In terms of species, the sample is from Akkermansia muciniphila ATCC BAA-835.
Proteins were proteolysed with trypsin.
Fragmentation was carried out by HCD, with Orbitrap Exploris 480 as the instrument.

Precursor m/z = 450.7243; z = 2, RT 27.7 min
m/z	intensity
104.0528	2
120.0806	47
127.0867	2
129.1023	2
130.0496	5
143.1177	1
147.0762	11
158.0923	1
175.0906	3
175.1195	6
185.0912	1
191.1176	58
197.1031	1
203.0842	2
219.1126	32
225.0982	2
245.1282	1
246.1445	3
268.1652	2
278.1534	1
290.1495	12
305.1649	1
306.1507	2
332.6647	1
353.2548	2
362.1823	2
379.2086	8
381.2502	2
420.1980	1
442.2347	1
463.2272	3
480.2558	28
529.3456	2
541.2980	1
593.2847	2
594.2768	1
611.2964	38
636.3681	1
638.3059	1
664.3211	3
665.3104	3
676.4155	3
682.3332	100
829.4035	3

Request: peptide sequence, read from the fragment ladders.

Precursor record: m/z 450.7243 | charge 2+ | neutral mass 899.434 Da.

Stepping through the y ions from the C-terminus, beginning from water plus a proton (19.018):
y1 175.1195: +156.1017 = R
y3 379.2086: +204.0891 = possibly F + G (order not shown)
y4 480.2558: +101.0472 = T
y5 611.2964: +131.0406 = M
y6 682.3332: +71.0368 = A
y7 829.4035: +147.0703 = F
Interval from the last y ion to the full peptide (MH+): 71.04 = A

b series from the N-terminal end, starting value H+ (1.007):
b2 219.1126: +218.1053 = possibly A + F (order not shown)
b3 290.1495: +71.0369 = A

Partial sequence: AFAMT(204.0891 Da)R.

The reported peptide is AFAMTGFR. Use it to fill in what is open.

204.0891: GF, 204.090 by calculation
Peptide mass: 899.432 Da (calculated).

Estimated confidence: 99%
Interpreted peaks: imm. M 104.05; imm. F 120.08; y1-NH3 158.09; internal-AM-CO 175.09; y1 175.12; a2 191.12; internal-AM 203.08; b2 219.11; b3 290.15; y5(2+) 306.15; y6-H2O(2+) 332.66; y3-NH3 362.18; y3 379.21; y4-NH3 463.23; y4 480.26; y5-H2O 593.28; y5 611.30; y6-H2O 664.32; y6-NH3 665.31; y6 682.33; y7 829.40